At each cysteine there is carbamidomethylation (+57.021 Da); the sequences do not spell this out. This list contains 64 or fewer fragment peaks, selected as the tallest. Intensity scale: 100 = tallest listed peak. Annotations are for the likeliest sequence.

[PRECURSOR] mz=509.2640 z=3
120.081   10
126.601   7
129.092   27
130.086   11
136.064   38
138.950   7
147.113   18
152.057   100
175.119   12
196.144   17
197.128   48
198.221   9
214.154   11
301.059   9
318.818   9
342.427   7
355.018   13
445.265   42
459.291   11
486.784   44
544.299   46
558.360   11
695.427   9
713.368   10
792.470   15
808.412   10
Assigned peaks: y11-H3PO4++ at 544.299, y10-H3PO4++ at 486.784, y9++ at 445.265, y1 at 147.113, y8 at 792.470, a2 at 214.154, y1-NH3 at 130.086, y6 at 558.360, y5 at 459.291
Call: QIVDT[+79.9663]PPHVAAGLK
Match confidence: high
Other candidates: nothing close
Mass error: +0.0 ppm
Backbone bonds with an ion: 5 of 13
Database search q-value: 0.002
Species: Homo sapiens
Neutral mass: 1524.770 Da
Order not shown by the fragments: Q1-T5, P7-H8, A10-L13

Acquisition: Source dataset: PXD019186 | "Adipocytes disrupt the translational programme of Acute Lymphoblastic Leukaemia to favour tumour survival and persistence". Derived from Homo sapiens. Sample conditions: strain: Nalm-6; material: leukaemia cells isolated from co-culture; health: acute lymphoblastic leukaemia; medium: RPMI 1640 with 10% FBS; extract: phosphopeptides (TiO2 enrichment). Cleaved with trypsin. Data were collected on Q Exactive.